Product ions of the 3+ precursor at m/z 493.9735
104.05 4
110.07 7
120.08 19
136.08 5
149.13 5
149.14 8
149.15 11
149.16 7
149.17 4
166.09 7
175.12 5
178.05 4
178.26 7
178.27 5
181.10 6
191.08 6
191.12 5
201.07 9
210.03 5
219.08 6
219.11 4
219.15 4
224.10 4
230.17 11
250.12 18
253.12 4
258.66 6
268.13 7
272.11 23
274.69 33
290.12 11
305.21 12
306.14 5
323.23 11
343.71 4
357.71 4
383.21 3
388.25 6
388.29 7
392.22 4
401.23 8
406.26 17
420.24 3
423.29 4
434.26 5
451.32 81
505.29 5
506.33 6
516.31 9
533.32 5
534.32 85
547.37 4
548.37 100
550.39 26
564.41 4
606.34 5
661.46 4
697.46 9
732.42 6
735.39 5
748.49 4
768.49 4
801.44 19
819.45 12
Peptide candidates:
* (tmtpro)-TQPTSLPK(tmtpro) | 0.99
Backbone bonds with an ion: 6 of 7; Observed mass: 1478.899 Da; Residues whose order the peaks leave open: P3-T4
Interpreted peaks:
- y1, 451.32
- y2, 548.37
- y2++, 274.69
- y3, 661.46
- y4, 748.49
- b1, 406.26
- b2, 534.32
- b4, 732.42
- b5, 819.45
- b2-H2O, 516.31
- b5-H2O, 801.44
- a2, 506.33
- cleaved tag, 305.21

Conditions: Source organism: Mus musculus. The protease used was trypsin. The fragmentation method was HCD, and the measurements were made on Orbitrap Fusion Lumos.